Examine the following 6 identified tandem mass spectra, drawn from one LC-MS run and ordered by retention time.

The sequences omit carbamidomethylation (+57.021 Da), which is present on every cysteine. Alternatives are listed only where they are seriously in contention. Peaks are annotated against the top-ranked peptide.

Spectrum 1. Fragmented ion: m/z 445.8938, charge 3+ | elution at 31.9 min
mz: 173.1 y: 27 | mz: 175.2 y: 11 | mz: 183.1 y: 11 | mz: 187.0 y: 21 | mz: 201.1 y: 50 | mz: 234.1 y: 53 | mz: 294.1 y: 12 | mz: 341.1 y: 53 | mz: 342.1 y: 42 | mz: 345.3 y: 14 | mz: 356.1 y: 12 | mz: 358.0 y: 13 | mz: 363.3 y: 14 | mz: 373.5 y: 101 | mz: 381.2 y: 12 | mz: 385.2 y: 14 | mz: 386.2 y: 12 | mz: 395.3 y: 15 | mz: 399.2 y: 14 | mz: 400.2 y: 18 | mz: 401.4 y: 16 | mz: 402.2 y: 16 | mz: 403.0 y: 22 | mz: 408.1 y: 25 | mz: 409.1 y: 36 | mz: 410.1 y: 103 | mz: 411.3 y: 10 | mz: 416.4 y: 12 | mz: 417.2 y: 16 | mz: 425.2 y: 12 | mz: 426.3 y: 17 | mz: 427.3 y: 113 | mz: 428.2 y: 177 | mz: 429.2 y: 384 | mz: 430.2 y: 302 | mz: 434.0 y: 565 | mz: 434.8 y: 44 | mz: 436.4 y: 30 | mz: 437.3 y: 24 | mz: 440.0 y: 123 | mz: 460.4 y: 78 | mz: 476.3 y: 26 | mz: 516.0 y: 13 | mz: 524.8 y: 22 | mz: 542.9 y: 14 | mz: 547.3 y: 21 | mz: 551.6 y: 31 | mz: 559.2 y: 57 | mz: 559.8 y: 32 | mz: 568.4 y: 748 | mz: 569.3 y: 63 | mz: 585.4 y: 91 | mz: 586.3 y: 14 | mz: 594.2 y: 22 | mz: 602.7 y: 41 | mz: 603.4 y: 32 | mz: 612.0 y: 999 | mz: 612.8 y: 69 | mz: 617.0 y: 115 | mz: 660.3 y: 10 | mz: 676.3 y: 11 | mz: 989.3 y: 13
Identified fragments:
- y2 +SK, 234.1
- y4 +IE, 476.3
- y5 +A, 547.3
- y7^2 +KE, 403.0
- y8^2 +D, 460.4
- y9^2 +E, 524.8
- y10^2 +S, 568.4
- y11^2 +S, 612.0
- b2 +IS, 201.1
- a2, 173.1
- p-H2O^3, 440.0
Peptide: ISSEDKEAIESK
Reliability: almost certain
Molecular formula: C55H94N14O24
Explained intensity: 43%
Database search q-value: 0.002
Source protein: Chaperone protein DnaK (dnaK, P0C922)
Protein positions: 552-563

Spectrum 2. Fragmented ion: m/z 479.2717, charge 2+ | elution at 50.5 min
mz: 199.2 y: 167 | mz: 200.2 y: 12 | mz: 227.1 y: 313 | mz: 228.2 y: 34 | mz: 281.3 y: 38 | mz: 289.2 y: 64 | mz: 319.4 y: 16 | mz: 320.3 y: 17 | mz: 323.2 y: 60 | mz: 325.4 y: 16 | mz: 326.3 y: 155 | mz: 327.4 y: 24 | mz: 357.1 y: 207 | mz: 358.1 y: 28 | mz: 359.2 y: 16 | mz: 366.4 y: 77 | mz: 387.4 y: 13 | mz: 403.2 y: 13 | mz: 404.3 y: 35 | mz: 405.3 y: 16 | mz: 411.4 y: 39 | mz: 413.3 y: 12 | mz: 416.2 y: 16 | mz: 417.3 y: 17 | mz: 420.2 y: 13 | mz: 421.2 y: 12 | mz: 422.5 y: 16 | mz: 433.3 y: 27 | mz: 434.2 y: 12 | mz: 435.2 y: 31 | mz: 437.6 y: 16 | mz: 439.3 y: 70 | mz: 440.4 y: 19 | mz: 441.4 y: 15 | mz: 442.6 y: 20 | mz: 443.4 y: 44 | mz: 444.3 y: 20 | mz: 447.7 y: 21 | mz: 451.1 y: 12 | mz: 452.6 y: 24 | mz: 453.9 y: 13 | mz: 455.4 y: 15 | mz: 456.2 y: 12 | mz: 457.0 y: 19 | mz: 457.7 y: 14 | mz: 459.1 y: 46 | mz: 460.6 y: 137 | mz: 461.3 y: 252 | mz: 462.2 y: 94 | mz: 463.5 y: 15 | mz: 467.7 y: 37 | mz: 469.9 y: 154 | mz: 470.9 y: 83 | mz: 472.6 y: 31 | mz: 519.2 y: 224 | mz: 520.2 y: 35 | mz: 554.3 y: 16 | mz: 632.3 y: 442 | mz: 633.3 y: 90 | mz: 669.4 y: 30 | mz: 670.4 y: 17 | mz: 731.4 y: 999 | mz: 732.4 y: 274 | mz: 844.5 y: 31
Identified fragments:
- y2 +NR, 289.2
- y3 +D, 404.3
- y4 +D, 519.2
- y5 +I, 632.3
- y6 +V, 731.4
- y6^2, 366.4
- y7 +L, 844.5
- b2 +IL, 227.1
- b3 +V, 326.3
- b4 +I, 439.3
- b6 +DD, 669.4
- a2, 199.2
- a4, 411.4
- b4 13C, 440.4
- y4 13C, 520.2
- y5 13C, 633.3
- b6 13C, 670.4
- y6 13C, 732.4
Peptide: ILVIDDNR
Reliability: almost certain
Molecular formula: C41H72N12O14
Explained intensity: 63%
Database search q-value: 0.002
Source protein: Uncharacterized protein BB0570 (BB0570, Q0MYS3)
Protein positions: 5-12

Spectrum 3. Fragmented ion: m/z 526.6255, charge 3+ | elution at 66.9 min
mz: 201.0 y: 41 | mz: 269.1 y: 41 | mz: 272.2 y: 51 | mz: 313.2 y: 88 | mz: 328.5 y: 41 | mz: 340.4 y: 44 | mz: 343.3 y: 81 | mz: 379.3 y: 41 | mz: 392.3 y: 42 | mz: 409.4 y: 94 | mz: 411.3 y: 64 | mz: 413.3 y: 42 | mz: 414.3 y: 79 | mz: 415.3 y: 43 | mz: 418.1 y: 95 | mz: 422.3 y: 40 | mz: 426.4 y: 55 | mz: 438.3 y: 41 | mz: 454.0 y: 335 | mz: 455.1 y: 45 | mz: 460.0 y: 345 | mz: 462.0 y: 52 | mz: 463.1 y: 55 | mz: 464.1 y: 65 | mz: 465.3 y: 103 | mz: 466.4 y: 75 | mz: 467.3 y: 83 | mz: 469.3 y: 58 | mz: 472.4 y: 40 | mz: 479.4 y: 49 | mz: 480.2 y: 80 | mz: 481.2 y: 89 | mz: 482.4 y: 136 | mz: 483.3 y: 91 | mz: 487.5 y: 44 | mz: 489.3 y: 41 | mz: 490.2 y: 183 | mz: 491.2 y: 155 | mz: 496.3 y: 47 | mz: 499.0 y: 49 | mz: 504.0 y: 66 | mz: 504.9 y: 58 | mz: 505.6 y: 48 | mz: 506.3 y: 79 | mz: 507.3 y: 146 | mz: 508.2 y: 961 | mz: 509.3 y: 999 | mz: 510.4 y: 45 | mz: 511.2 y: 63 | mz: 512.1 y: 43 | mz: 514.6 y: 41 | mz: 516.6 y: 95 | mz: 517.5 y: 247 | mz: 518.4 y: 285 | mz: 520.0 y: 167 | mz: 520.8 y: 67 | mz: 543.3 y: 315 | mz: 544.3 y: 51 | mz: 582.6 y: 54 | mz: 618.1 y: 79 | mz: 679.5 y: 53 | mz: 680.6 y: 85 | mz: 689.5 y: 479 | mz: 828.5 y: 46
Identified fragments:
- y3 +APR, 343.3
- y4 +A, 414.3
- y5 +E, 543.3
- y7^2 +TI, 379.3
- y8 +A, 828.5
- y13^2, 689.5
- b2 +SL, 201.0
- y13-H2O^2, 680.6
- b5-H2O, 507.3
- b5-NH3, 508.2
- b10-H2O^2, 509.3
- b10^2 or y10-H2O^2, 518.4
- y5 13C, 544.3
Peptide: SLPLNPQATIEAAPR
Reliability: almost certain
Molecular formula: C69H116N20O22
Explained intensity: 46%
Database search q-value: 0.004
Source protein: Glycerol-3-phosphate dehydrogenase (glpA, A5JJM3)
Protein positions: 481-495

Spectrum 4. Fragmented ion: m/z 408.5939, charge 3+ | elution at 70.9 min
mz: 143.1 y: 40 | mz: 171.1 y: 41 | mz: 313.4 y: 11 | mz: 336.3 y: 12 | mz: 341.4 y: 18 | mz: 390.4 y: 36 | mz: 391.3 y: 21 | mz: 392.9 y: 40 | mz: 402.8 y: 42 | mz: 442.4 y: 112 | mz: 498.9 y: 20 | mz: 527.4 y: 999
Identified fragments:
- y7^2, 392.9
- y8^2 +V, 442.4
- y10^2 +GL, 527.4
- b2 +AV, 171.1
- b8^2, 390.4
- a2, 143.1
- p-H2O^3, 402.8
Peptide: AVGLVLPELKGK
Reliability: highly likely
Molecular formula: C57H102N14O15
Explained intensity: 94%
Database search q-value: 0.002
Source protein: Glyceraldehyde-3-phosphate dehydrogenase (gap, P46795)
Protein positions: 216-227

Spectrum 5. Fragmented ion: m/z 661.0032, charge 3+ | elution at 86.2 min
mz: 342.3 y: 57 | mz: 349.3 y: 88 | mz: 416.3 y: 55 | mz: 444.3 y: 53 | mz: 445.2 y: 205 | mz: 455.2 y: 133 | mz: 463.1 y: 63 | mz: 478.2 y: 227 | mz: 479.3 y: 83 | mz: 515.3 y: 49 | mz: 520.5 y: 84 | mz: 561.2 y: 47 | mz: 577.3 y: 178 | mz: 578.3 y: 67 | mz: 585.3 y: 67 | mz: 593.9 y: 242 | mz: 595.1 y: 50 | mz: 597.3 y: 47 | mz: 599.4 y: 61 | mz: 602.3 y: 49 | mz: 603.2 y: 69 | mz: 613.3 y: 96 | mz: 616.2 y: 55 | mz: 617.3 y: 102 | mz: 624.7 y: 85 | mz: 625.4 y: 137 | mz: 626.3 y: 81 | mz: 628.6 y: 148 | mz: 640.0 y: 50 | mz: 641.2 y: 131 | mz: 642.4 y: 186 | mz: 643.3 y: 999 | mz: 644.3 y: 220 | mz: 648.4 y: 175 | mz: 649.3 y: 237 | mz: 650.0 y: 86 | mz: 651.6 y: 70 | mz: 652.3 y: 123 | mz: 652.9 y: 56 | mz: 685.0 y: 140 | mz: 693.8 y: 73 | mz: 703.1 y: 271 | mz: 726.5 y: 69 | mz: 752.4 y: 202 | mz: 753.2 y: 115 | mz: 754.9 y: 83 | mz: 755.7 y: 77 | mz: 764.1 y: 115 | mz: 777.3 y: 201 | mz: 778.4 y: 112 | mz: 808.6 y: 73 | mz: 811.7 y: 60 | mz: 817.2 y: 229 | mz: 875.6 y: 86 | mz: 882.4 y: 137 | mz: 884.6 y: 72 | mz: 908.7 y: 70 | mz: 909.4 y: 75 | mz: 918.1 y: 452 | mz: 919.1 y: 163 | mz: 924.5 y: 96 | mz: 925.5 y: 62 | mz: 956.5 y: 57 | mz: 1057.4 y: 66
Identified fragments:
- y4, 478.2
- y5 +V, 577.3
- y6 +A, 648.4
- y7 +E, 777.3
- y8 +F, 924.5
- y11^2 +TET, 628.6
- y12^2 +L, 685.0
- y14^2 +GT, 764.1
- y16^2 +QI, 884.6
- b3 +VNQ, 342.3
- b4 +I, 455.2
- b6 +GT, 613.3
- b9 +LTE, 956.5
- b10 +T, 1057.4
- b13^2 +FEA, 703.1
- b14^2 +V, 752.4
- b15^2 +E, 817.2
- b16^2 +M, 882.4
- b17^2 +A, 918.1
- y14-H2O^2, 754.9
- y16-H2O^2, 875.6
- b10-H2O^2, 520.5
- b11-H2O^2, 593.9
- b13-H2O^2, 693.8
- a6, 585.3
- y4 13C, 479.3
- y5 13C, 578.3
- y7 13C, 778.4
- y8 13C, 925.5
Peptide: VNQIGTLTETFEAVEMAK
Reliability: almost certain
Molecular formula: C86H141N21O30S
Explained intensity: 49%
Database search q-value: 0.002
Source protein: Enolase (eno, O51312)
Protein positions: 342-359

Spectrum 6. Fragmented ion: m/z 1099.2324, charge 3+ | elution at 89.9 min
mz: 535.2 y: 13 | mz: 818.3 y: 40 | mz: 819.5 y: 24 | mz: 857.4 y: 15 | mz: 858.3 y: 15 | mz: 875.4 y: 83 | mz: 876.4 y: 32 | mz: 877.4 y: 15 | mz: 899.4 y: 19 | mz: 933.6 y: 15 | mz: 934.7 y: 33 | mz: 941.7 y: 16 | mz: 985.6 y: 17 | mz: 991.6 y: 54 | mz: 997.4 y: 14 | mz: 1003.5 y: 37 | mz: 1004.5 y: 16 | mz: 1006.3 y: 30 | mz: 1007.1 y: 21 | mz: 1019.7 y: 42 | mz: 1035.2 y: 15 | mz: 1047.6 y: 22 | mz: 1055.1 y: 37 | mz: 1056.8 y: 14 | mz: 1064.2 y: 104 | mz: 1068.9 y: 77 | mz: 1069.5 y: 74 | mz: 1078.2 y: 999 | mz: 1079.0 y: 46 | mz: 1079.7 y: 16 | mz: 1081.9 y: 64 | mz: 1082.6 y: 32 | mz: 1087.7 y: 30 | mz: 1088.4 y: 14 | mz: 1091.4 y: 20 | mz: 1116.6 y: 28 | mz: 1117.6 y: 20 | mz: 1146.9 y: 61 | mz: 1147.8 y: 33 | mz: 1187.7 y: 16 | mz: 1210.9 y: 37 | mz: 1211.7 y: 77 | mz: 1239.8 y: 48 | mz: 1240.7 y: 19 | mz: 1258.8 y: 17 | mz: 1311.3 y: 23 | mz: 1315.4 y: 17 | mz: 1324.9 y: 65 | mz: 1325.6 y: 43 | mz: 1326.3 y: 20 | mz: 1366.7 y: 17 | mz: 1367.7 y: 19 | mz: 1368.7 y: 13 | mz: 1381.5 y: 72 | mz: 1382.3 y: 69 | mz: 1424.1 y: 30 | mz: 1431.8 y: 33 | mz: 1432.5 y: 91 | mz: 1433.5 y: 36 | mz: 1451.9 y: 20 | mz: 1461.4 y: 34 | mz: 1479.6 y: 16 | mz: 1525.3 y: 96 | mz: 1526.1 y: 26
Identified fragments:
- y8, 818.3
- y9 +G, 875.4
- y10 +Q, 1003.5
- y11 +I, 1116.6
- y29^2, 1432.5
- b20^2, 1019.7
- b23^2 +AAI, 1146.9
- b24^2 +Q, 1210.9
- b25^2 +G, 1239.8
- b27^2 +GI, 1324.9
- b29^2 +LT, 1431.8
- y9 13C, 876.4
- y10 13C, 1004.5
- y11 13C, 1117.6
Peptide: DIFGQDPNKGVNPDEAVAIGAAIQGGILTGETK
Reliability: highly likely
Molecular formula: C143H231N39O50
Explained intensity: 20%
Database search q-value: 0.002
Source protein: Chaperone protein DnaK (dnaK, P0C922)
Protein positions: 350-382

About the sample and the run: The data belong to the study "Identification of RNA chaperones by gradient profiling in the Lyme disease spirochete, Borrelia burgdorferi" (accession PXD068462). Source organism: Borreliella burgdorferi. Sample details: run type: fraction series; strain: B31-5A4; material: cell lysate; medium: BSK-II medium; extract: glycerol gradient 10-40% fraction; fraction: fraction 4. Digestion of the proteins employed trypsin. Mass spectrometer LTQ Orbitrap Velos, fragmentation CID. Expect fragment mass errors of up to 0.5 m/z.